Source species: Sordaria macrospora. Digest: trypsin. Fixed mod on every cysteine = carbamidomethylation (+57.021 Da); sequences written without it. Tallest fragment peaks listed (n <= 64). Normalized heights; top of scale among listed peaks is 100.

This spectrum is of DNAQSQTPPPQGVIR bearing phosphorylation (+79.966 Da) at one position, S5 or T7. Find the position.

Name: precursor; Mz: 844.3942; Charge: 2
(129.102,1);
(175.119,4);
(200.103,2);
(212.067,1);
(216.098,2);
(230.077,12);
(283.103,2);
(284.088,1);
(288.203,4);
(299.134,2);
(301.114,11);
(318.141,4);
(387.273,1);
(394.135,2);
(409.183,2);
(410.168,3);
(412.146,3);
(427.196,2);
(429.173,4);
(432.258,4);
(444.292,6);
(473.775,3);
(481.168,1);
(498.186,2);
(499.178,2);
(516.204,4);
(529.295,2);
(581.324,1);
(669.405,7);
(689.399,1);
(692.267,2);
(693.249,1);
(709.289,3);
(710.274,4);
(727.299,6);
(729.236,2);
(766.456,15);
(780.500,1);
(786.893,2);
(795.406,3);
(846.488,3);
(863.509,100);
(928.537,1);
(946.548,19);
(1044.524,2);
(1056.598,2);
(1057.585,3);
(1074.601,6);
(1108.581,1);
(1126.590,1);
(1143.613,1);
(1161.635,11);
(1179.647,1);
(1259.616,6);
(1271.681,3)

Modified at T7: DNAQSQT[Phospho]PPPQGVIR. The observation of b5 at 516.204 and y9 at 1044.524 is consistent with T7 and inconsistent with S5.

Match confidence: very high
What each peak is: 863.509 y8 | 946.548 y9-H3PO4 | 766.456 y7 | 230.077 b2 | 301.114 b3 | 1161.635 y11-H3PO4 | 669.405 y6 | 444.292 y4 | 727.299 b7-H3PO4 | 1074.601 y10-H3PO4 | 1259.616 y11 | 175.119 y1 | 429.173 b4 | 288.203 y2 | 516.204 b5 | 432.258 y8 2+ | 795.406 precursor-H3PO4 2+ | 473.775 y9-H3PO4 2+ | 846.488 y8-NH3 | 412.146 b4-NH3 | 1044.524 y9 | 499.178 b5-NH3 | 200.103 int. AQ | 216.098 int. QS | 283.103 b3-H2O | 387.273 y3 | 284.088 b3-NH3 | 212.067 b2-H2O | 581.324 y11-H3PO4 2+